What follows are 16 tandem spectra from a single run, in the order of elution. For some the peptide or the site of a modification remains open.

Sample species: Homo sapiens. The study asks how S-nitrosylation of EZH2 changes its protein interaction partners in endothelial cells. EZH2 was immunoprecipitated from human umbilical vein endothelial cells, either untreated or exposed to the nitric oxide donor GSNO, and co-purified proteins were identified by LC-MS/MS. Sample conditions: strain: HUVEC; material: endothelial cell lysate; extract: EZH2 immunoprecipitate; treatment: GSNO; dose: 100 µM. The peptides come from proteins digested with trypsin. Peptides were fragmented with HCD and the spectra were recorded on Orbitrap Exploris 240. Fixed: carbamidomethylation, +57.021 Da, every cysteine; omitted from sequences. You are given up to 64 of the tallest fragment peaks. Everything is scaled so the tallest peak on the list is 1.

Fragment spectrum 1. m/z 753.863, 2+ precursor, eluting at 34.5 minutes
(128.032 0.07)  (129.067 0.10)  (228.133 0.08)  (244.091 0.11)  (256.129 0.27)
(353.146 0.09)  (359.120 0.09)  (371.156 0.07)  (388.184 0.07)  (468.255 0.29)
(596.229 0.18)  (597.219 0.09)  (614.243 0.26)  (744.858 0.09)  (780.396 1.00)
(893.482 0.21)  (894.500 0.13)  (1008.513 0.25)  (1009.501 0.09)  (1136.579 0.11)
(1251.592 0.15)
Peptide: (fo)-VQDQDLPNTPHSK - about even
Fragment assignments: 228.133 -> a2 | 244.091 -> internal QD | 256.129 -> b2 | 353.146 -> b3-H2O | 359.120 -> internal DQD | 371.156 -> b3 | 468.255 -> y4 | 596.229 -> b5-H2O | 597.219 -> b5-NH3 | 614.243 -> b5 | 744.858 -> parent-H2O^2 | 780.396 -> y7 | 893.482 -> y8 | 1008.513 -> y9 | 1136.579 -> y10 | 1251.592 -> y11

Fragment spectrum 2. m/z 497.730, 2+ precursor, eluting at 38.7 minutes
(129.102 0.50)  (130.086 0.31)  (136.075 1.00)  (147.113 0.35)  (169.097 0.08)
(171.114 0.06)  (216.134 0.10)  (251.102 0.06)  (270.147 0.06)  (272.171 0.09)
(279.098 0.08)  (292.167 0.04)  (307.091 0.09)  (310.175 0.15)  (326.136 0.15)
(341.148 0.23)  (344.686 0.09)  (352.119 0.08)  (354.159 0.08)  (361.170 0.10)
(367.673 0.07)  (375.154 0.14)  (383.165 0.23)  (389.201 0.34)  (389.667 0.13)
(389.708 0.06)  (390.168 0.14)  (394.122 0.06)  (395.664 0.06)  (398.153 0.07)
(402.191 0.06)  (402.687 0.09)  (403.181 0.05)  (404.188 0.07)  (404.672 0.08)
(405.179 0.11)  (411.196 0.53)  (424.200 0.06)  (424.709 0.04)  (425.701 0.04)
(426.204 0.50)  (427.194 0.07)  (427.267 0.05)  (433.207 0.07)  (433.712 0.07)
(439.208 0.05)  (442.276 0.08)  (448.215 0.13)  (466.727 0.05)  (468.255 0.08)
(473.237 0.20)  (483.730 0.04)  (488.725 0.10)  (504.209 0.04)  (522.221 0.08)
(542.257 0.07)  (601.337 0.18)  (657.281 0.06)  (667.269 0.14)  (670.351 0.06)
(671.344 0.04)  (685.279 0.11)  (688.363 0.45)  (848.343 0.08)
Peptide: (fo)-DYSKYYK - more likely than not
Fragment assignments: 129.102 -> y1-H2O | 130.086 -> y1-NH3 | 136.075 -> immonium Y | 147.113 -> y1 | 216.134 -> internal SK | 251.102 -> internal YS | 279.098 -> a2 | 307.091 -> b2 | 310.175 -> y2 | 344.686 -> y5^2 | 394.122 -> b3 | 473.237 -> y3 | 488.725 -> parent-H2O^2 | 504.209 -> b4-H2O | 522.221 -> b4 | 542.257 -> internal YSKY | 601.337 -> y4 | 657.281 -> a5 | 667.269 -> b5-H2O | 670.351 -> y5-H2O | 671.344 -> y5-NH3 | 685.279 -> b5 | 688.363 -> y5 | 848.343 -> b6

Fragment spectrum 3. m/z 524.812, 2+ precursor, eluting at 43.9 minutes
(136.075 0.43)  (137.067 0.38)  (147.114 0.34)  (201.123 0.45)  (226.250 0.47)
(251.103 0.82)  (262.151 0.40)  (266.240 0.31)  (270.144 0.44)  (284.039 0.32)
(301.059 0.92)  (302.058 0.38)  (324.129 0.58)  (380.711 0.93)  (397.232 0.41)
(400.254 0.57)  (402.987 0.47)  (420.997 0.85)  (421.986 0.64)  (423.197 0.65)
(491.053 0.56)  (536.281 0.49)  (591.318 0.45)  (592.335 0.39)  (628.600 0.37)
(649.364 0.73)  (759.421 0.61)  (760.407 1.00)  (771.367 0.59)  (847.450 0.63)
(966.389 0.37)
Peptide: GT(fo)HVIIPVGK - about even; or (fo)-GTHVIIPVGK - less likely
The peaks do not settle the modification site.
Fragment assignments for the first candidate: 147.114 -> y1 | 324.129 -> b3 | 400.254 -> y4 | 423.197 -> b4 | 536.281 -> b5 | 649.364 -> b6

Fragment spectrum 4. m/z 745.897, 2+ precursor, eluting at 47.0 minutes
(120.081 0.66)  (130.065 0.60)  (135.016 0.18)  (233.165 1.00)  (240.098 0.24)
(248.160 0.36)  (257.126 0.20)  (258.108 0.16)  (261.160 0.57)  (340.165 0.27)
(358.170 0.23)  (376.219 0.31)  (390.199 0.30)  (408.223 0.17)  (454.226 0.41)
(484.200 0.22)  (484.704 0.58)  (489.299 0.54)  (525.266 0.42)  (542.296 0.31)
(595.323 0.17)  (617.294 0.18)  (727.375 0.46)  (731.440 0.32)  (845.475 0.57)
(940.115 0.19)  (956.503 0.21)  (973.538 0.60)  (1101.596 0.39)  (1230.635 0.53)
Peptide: FLEQQNK(fo)VLDTK - highly likely
Matched intensity: 57%
Fragment assignments: 120.081 -> immonium F | 233.165 -> a2 | 240.098 -> internal EQ-H2O | 248.160 -> y2 | 257.126 -> internal QQ | 258.108 -> internal EQ | 261.160 -> b2 | 390.199 -> b3 | 542.296 -> y9-H2O^2 | 731.440 -> y6 | 845.475 -> y7 | 956.503 -> y8-NH3 | 973.538 -> y8 | 1101.596 -> y9 | 1230.635 -> y10

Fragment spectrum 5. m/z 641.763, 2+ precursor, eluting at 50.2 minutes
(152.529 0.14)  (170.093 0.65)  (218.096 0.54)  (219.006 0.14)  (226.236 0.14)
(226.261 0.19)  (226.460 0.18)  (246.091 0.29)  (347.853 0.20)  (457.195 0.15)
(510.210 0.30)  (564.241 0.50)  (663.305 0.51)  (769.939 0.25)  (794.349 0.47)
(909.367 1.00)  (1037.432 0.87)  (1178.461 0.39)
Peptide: NMQDMVED(-h2o)YR - more likely than not; or NMQDMVE(-h2o)DYR - less likely
The peaks do not settle the modification site.
Fragment assignments for the first candidate: 218.096 -> a2 | 246.091 -> b2 | 510.210 -> y8-H2O^2 | 564.241 -> y4 | 663.305 -> y5 | 794.349 -> y6 | 909.367 -> y7 | 1037.432 -> y8

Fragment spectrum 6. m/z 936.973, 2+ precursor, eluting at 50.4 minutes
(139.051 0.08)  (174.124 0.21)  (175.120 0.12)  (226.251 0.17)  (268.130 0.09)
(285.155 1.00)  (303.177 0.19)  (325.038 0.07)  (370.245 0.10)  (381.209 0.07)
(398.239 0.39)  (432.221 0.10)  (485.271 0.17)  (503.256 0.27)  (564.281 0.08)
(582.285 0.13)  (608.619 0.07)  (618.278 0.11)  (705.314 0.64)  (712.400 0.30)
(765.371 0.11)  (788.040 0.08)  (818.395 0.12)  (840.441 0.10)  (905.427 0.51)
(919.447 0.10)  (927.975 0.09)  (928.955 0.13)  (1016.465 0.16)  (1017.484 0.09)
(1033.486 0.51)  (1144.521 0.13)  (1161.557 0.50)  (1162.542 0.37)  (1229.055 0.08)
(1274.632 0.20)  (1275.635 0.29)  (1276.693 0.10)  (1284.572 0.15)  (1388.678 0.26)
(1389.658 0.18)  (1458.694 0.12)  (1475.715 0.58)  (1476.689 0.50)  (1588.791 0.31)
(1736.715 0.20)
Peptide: (fo)-KQISNLQQSISDAEQR - more likely than not; or K(fo)QISNLQQSISDAEQR - less likely
The peaks do not settle the modification site.
Fragment assignments for the first candidate: 175.120 -> y1 | 268.130 -> b2-NH3 | 285.155 -> b2 | 303.177 -> y2 | 370.245 -> a3 | 381.209 -> b3-NH3 | 398.239 -> b3 | 432.221 -> y3 | 485.271 -> b4 | 503.256 -> y4 | 582.285 -> b5-NH3 | 618.278 -> y5 | 705.314 -> y6 | 712.400 -> b6 | 818.395 -> y7 | 840.441 -> b7 | 905.427 -> y8 | 927.975 -> parent-H2O^2 | 1016.465 -> y9-NH3 | 1033.486 -> y9 | 1144.521 -> y10-NH3 | 1161.557 -> y10 | 1274.632 -> y11 | 1275.635 -> y11 13C | 1388.678 -> y12 | 1458.694 -> y13-NH3 | 1475.715 -> y13 | 1588.791 -> y14

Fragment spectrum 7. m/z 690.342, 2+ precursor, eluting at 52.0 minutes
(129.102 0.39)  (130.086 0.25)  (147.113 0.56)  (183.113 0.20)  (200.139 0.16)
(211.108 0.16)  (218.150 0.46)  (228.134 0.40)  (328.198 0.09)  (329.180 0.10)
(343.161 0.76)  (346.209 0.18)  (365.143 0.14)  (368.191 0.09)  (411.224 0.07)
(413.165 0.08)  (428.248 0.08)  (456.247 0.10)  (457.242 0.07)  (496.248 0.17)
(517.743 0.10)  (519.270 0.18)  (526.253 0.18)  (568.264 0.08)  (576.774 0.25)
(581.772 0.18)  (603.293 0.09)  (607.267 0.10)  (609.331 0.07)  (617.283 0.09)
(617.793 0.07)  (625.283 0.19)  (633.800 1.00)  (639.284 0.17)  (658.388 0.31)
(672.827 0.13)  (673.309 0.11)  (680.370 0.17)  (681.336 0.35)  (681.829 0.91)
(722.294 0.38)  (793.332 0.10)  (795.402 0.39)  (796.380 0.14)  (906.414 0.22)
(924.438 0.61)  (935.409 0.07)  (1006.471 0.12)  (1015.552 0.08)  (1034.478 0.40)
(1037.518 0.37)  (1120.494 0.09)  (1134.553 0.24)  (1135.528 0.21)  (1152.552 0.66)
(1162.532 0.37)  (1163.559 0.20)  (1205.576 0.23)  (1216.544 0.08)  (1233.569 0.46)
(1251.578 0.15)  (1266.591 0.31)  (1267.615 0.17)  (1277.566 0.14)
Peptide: LNDLEDALQQAK with a sodium ion in place of a proton (+21.982 Da); the site is not settled - highly likely
Fragment assignments: 129.102 -> y1-H2O | 130.086 -> y1-NH3 | 147.113 -> y1 | 200.139 -> a2 | 211.108 -> b2-NH3 | 218.150 -> y2 | 228.134 -> b2 | 328.198 -> y3-H2O | 329.180 -> y3-NH3 | 343.161 -> b3 | 346.209 -> y3 | 428.248 -> a4 | 456.247 -> b4 | 457.242 -> y4-NH3 | 519.270 -> y9^2 | 568.264 -> y10-NH3^2 | 576.774 -> y10^2 | 607.267 -> b5 | 625.283 -> y11-NH3^2 | 633.800 -> y11^2 | 658.388 -> y6 | 681.336 -> parent-H2O^2 | 681.829 -> parent-NH3^2 | 722.294 -> b6 | 793.332 -> b7 | 906.414 -> b8 | 924.438 -> y8 | 1034.478 -> b9 | 1037.518 -> y9 | 1134.553 -> y10-H2O | 1135.528 -> y10-NH3 | 1152.552 -> y10 | 1162.532 -> b10 | 1205.576 -> a11 | 1216.544 -> b11-NH3 | 1233.569 -> b11 | 1266.591 -> y11

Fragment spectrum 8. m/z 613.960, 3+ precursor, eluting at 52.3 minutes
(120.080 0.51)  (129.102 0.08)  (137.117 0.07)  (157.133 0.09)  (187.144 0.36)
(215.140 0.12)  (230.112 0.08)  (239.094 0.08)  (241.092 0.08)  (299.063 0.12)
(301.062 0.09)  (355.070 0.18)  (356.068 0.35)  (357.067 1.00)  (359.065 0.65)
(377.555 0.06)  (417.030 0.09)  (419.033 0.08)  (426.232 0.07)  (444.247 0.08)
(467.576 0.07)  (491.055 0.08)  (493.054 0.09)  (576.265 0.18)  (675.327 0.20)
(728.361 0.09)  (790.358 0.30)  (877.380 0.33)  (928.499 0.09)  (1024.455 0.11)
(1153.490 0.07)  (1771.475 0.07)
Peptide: TITQIEEFSDVNEGEK isolated at M+1 - almost certain
Matched intensity: 41%
Fragment assignments: 120.080 -> immonium F | 129.102 -> y1-H2O | 187.144 -> a2 | 215.140 -> b2 | 426.232 -> b4-H2O | 444.247 -> b4 | 576.265 -> y5 | 675.327 -> y6 | 790.358 -> y7 | 877.380 -> y8 | 1024.455 -> y9 | 1153.490 -> y10

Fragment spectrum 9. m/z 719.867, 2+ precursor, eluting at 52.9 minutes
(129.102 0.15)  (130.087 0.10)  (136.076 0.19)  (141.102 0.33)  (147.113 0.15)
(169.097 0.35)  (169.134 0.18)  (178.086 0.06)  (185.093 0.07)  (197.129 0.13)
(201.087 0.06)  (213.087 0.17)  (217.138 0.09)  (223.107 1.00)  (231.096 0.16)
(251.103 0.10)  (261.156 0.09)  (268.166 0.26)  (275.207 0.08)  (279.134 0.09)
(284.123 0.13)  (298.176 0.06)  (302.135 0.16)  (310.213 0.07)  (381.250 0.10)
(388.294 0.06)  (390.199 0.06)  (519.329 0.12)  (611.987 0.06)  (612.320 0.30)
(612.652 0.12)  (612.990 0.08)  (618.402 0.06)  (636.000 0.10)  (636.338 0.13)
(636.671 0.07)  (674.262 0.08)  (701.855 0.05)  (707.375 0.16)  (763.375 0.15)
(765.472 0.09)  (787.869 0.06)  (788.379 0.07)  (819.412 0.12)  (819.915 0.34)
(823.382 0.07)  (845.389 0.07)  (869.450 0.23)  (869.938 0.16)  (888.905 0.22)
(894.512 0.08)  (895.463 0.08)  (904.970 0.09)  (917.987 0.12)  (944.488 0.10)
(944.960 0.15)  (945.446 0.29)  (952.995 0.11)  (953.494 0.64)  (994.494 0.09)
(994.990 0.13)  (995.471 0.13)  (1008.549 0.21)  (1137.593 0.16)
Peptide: (fo)-TTAENEFVMLKK - more likely than not; or T(fo)TAENEFVMLKK - less likely; or TT(fo)AENEFVMLKK - less likely
The peaks do not settle the modification site.
Fragment assignments for the first candidate: 129.102 -> y1-H2O | 130.087 -> y1-NH3 | 147.113 -> y1 | 213.087 -> b2-H2O | 231.096 -> b2 | 275.207 -> y2 | 284.123 -> b3-H2O | 302.135 -> b3 | 388.294 -> y3 | 519.329 -> y4 | 618.402 -> y5 | 674.262 -> b6 | 765.472 -> y6 | 894.512 -> y7 | 1008.549 -> y8 | 1137.593 -> y9

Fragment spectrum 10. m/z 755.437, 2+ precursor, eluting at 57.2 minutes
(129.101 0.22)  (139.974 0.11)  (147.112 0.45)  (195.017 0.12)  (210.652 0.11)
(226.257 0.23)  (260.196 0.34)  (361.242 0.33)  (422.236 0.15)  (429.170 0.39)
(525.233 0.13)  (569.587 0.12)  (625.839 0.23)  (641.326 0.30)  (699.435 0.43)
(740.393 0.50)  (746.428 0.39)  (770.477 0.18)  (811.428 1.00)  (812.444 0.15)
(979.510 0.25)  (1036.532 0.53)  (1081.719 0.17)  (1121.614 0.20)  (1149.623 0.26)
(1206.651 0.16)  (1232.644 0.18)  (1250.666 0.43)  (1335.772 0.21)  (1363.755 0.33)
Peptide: (fo)-REDLVVAPAGITLK - more likely than not
Fragment assignments: 129.101 -> y1-H2O | 147.112 -> y1 | 260.196 -> y2 | 361.242 -> y3 | 429.170 -> b3 | 525.233 -> b4-NH3 | 625.839 -> b12^2 | 641.326 -> b5 | 699.435 -> y7 | 740.393 -> b6 | 746.428 -> parent-H2O^2 | 770.477 -> y8 | 811.428 -> b7 | 979.510 -> b9 | 1036.532 -> b10 | 1149.623 -> b11 | 1232.644 -> b12-H2O | 1250.666 -> b12 | 1363.755 -> b13

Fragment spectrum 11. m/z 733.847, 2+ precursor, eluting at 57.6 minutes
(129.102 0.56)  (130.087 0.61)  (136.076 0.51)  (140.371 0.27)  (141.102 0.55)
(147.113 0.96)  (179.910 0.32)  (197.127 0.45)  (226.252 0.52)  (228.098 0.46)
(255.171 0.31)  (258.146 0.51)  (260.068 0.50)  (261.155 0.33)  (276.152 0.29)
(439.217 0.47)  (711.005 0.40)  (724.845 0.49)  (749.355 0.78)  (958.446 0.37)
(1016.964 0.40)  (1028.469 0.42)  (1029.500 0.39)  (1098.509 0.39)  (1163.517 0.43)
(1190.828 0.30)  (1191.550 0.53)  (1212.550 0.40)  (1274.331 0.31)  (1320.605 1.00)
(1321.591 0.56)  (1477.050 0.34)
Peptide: (fo)-ILNEMRDQYEK - highly likely
Matched intensity: 49%
Fragment assignments: 129.102 -> y1-H2O | 130.087 -> y1-NH3 | 136.076 -> immonium Y | 147.113 -> y1 | 255.171 -> b2 | 258.146 -> y2-H2O | 276.152 -> y2 | 439.217 -> y3 | 724.845 -> parent-H2O^2 | 1028.469 -> b8 | 1098.509 -> y8 | 1191.550 -> b9 | 1212.550 -> y9 | 1320.605 -> b10

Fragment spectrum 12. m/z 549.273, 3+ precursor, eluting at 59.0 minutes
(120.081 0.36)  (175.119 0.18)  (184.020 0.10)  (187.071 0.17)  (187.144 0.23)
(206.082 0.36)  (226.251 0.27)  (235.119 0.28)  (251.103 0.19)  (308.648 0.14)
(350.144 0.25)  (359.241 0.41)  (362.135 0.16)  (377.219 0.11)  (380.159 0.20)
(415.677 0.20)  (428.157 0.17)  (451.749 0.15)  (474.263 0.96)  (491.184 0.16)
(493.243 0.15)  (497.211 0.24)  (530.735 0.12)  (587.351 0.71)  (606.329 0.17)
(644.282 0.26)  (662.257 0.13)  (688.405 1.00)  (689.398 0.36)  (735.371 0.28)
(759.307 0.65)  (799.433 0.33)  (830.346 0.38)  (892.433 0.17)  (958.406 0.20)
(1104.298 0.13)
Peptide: PHDFFDAQTLDAIR - almost certain
Matched intensity: 65%
Fragment assignments: 120.081 -> immonium F | 175.119 -> y1 | 187.071 -> internal DA | 235.119 -> b2 | 350.144 -> b3 | 359.241 -> y3 | 380.159 -> b6^2 | 415.677 -> b7^2 | 474.263 -> y4 | 497.211 -> b4 | 587.351 -> y5 | 644.282 -> b5 | 688.405 -> y6 | 759.307 -> b6 | 799.433 -> y7-NH3 | 830.346 -> b7 | 958.406 -> b8

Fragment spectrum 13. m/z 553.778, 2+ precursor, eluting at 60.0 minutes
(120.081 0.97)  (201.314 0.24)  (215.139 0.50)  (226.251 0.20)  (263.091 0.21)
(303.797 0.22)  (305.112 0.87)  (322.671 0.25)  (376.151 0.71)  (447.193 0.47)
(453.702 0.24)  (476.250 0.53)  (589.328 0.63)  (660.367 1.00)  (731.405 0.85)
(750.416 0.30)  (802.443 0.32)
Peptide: (fo)-EFAAALTAER - highly likely
Matched intensity: 80%
Fragment assignments: 120.081 -> immonium F | 215.139 -> internal LT | 305.112 -> b2 | 376.151 -> b3 | 447.193 -> b4 | 476.250 -> y4 | 589.328 -> y5 | 660.367 -> y6 | 731.405 -> y7 | 802.443 -> y8

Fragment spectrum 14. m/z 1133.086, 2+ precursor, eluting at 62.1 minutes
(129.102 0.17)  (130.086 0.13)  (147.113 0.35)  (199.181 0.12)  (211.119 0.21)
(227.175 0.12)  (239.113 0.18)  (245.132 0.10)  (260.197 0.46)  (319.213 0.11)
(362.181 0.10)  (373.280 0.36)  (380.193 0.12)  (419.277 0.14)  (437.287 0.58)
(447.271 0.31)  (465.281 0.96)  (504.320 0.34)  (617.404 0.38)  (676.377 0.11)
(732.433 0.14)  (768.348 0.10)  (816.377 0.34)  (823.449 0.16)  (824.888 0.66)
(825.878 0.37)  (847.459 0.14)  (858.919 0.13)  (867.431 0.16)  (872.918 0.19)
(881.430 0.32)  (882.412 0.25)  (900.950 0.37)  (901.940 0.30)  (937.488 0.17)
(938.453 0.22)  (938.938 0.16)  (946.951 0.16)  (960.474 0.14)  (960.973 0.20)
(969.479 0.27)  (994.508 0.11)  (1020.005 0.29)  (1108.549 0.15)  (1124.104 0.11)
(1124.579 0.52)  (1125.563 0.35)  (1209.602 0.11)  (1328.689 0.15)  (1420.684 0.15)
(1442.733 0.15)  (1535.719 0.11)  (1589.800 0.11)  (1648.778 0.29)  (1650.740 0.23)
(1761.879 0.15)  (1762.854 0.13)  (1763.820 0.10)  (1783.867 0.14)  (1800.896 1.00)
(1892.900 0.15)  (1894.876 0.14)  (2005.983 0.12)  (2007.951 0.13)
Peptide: IITHPNFNGNTLD(-h2o)NDIMLIK - more likely than not; or IITHPNFNGNTLDND(-h2o)IMLIK - less likely
The peaks do not settle the modification site.
Fragment assignments for the first candidate: 129.102 -> y1-H2O | 130.086 -> y1-NH3 | 147.113 -> y1 | 199.181 -> a2 | 211.119 -> internal TH-CO | 227.175 -> b2 | 239.113 -> internal TH | 245.132 -> internal IM | 260.197 -> y2 | 373.280 -> y3 | 437.287 -> a4 | 447.271 -> b4-H2O | 465.281 -> b4 | 504.320 -> y4 | 617.404 -> y5 | 676.377 -> b6 | 732.433 -> y6 | 816.377 -> b15-NH3^2 | 823.449 -> b7 | 824.888 -> b15^2 | 872.918 -> b16-NH3^2 | 881.430 -> b16^2 | 900.950 -> y16^2 | 937.488 -> b8 | 946.951 -> b17^2 | 960.474 -> y17-H2O^2 | 960.973 -> y17-NH3^2 | 969.479 -> y17^2 | 994.508 -> b9 | 1020.005 -> y18^2 | 1108.549 -> b10 | 1124.579 -> parent-NH3^2 | 1209.602 -> b11 | 1328.689 -> y12 | 1442.733 -> y13 | 1589.800 -> y14 | 1648.778 -> b15 | 1783.867 -> y16-NH3 | 1800.896 -> y16 | 1892.900 -> b17 | 2005.983 -> b18

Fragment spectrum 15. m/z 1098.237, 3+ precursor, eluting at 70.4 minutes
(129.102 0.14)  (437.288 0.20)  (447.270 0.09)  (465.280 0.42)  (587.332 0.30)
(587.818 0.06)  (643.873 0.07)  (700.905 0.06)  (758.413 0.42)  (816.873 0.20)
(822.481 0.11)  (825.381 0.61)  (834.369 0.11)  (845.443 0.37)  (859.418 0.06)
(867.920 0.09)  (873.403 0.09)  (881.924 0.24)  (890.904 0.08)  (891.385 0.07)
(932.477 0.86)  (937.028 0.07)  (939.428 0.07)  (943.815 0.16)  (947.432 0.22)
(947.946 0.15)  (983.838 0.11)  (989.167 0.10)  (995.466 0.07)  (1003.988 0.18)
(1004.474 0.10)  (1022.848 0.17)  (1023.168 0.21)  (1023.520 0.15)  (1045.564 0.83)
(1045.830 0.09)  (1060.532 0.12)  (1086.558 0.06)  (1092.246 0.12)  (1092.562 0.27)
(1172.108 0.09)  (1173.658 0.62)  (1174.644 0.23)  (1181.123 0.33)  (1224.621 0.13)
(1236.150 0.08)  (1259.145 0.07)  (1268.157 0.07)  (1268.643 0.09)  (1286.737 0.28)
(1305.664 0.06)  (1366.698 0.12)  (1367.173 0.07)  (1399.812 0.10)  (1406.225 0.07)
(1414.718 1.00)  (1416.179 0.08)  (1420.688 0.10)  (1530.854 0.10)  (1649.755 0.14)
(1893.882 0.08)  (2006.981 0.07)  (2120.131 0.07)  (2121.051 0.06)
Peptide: IITHPN(-nh3)FNGNTLDNDIMLIKLSSPATLNSR - less likely; or IITHPNFN(-nh3)GNTLDNDIMLIKLSSPATLNSR - less likely; or IITHPNFNGN(-nh3)TLDNDIMLIKLSSPATLNSR - less likely
The peaks do not settle the modification site.
Fragment assignments for the first candidate: 437.288 -> a4 | 447.270 -> b4-H2O | 465.280 -> b4 | 587.332 -> y11^2 | 643.873 -> y12^2 | 758.413 -> y7 | 816.873 -> b15-NH3^2 | 822.481 -> y15^2 | 825.381 -> b15^2 | 845.443 -> y8 | 873.403 -> b16-NH3^2 | 881.924 -> b16^2 | 932.477 -> y9 | 937.028 -> y17^2 | 947.432 -> b17^2 | 989.167 -> y27^3 | 995.466 -> b18-NH3^2 | 1003.988 -> b18^2 | 1022.848 -> y28^3 | 1045.564 -> y10 | 1060.532 -> b19^2 | 1092.246 -> parent-H2O^3 | 1092.562 -> parent-NH3^3 | 1172.108 -> b21-H2O^2 | 1173.658 -> y11 | 1181.123 -> b21^2 | 1224.621 -> b22^2 | 1259.145 -> b23-H2O^2 | 1268.157 -> b23^2 | 1286.737 -> y12 | 1305.664 -> b12 | 1399.812 -> y13 | 1406.225 -> y26-NH3^2 | 1414.718 -> y26^2 | 1420.688 -> b13 | 1530.854 -> y14 | 1649.755 -> b15 | 1893.882 -> b17 | 2006.981 -> b18

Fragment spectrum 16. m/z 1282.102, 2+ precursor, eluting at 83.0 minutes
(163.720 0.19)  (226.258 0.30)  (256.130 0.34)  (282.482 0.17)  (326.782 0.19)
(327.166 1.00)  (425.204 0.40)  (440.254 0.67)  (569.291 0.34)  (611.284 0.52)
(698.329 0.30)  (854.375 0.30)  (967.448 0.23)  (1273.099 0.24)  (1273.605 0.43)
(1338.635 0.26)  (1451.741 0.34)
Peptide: (fo)-VQALEEANNDLENKIQDWYDK - highly likely
Matched intensity: 86%
Fragment assignments: 256.130 -> b2 | 327.166 -> b3 | 425.204 -> y3 | 440.254 -> b4 | 569.291 -> b5 | 611.284 -> y4 | 698.329 -> b6 | 854.375 -> y6 | 967.448 -> y7 | 1273.099 -> parent-H2O^2 | 1273.605 -> parent-NH3^2 | 1338.635 -> y10 | 1451.741 -> y11